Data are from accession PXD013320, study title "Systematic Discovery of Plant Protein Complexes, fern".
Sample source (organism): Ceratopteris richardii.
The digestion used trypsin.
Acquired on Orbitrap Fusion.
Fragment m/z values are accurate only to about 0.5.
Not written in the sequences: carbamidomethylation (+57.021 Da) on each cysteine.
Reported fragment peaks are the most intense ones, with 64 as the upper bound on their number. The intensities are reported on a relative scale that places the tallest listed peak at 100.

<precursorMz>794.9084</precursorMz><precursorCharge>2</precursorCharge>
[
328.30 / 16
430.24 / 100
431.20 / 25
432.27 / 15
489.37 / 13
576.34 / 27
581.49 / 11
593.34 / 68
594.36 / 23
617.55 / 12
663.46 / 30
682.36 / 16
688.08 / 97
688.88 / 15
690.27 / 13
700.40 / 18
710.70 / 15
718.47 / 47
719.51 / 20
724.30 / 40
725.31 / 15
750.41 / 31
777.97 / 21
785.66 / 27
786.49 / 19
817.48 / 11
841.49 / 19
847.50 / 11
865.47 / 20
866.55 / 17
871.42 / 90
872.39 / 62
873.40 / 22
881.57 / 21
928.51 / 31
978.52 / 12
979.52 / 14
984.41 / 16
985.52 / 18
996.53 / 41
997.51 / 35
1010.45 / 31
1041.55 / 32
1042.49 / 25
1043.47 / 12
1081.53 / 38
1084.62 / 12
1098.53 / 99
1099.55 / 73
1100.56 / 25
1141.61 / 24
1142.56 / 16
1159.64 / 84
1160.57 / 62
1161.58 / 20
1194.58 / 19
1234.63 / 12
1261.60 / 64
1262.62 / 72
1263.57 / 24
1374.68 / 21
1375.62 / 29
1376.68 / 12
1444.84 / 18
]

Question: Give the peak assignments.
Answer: 328.30 = b3; 430.24 = y4; 431.20 = y4 iso1; 576.34 = y5-NH3; 593.34 = y5; 594.36 = y5 iso1; 688.08 = y12²⁺; 700.40 = b7-H2O; 718.47 = b7; 719.51 = b7 iso1; 724.30 = y6; 725.31 = y6 iso1; 847.50 = b8-H2O; 865.47 = b8; 871.42 = y7; 872.39 = y7 iso1; 978.52 = b9-H2O; 984.41 = y8; 996.53 = b9; 1041.55 = y9; 1042.49 = y9 iso1; 1098.53 = y10; 1099.55 = y10 iso1; 1141.61 = b10-H2O; 1142.56 = b10-H2O iso1; 1159.64 = b10; 1160.57 = b10 iso1; 1261.60 = y11; 1374.68 = y12

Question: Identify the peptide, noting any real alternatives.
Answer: TLLYGGIFMYPADK (prob. 0.99)

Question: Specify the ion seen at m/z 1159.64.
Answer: The ion b10 gives the peak at m/z 1159.64; it corresponds to the first 10 residues (TLLYGGIFMY), charge 1+.

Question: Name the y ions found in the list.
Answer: y4, y5, y6, y7, y8, y9, y10, y11 and y12.

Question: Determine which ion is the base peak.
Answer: For m/z 430.24, the assignment is y4: the last 4 residues (PADK), charge 1+.